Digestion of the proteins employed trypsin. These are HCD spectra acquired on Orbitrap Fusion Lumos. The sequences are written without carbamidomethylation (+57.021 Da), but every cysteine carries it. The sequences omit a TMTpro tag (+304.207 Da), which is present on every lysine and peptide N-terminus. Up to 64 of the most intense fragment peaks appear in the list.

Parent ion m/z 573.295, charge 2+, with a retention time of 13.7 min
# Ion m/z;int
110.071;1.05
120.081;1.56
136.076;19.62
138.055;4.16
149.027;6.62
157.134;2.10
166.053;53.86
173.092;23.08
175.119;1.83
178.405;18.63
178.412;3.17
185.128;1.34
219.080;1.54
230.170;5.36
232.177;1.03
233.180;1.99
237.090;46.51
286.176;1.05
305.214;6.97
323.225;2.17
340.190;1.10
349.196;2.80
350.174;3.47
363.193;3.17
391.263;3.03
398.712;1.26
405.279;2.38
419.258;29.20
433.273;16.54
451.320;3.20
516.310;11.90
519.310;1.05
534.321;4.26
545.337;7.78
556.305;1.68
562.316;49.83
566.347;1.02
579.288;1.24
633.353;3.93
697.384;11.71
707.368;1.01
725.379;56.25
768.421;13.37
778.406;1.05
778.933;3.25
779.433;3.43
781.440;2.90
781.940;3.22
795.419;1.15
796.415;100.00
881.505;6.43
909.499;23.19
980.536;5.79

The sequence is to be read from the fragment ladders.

The precursor m/z of 573.295 at charge 2+ translates to a neutral mass of 1144.575 Da.

y series (read from the C-terminus; start 19.018, water plus a proton):
y1 166.053: +147.035 = M(+15.99)
y2 237.090: +71.037 = A
y3 350.174: +113.084 = L/I
What remains between the final y ion and the whole peptide (MH+)? 795.41 = a gap, left open

Stepping through the b ions from the N-terminus, beginning from a proton (1.007):
b1 433.273: +432.266 = Q with the terminal +304.21
b2 562.316: +129.043 = E
b3 725.379: +163.063 = Y
b4 796.415: +71.036 = A
b5 909.499: +113.084 = L/I
b6 980.536: +71.037 = A
Taking water and the last b ion from MH+ leaves 147.04 = M(+15.99)

Match = QEYALAM[+15.9949], mass (calc.) = 1144.576 Da. Telling L from I takes more than these masses.

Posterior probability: 0.99
Ions assigned:
166.05: y1
237.09: y2
350.17: y3
433.27: b1
562.32: b2
725.38: b3
796.42: b4
909.50: b5
980.54: b6
173.09: y2-CH4SO
219.08: y2-H2O
286.18: y3-CH4SO
707.37: b3-H2O
778.41: b4-H2O
405.28: a1
534.32: a2
697.38: a3
768.42: a4
881.51: a5
157.13: int(AL-CO)
185.13: int(AL)
136.08: immonium Y
305.21: cleaved tag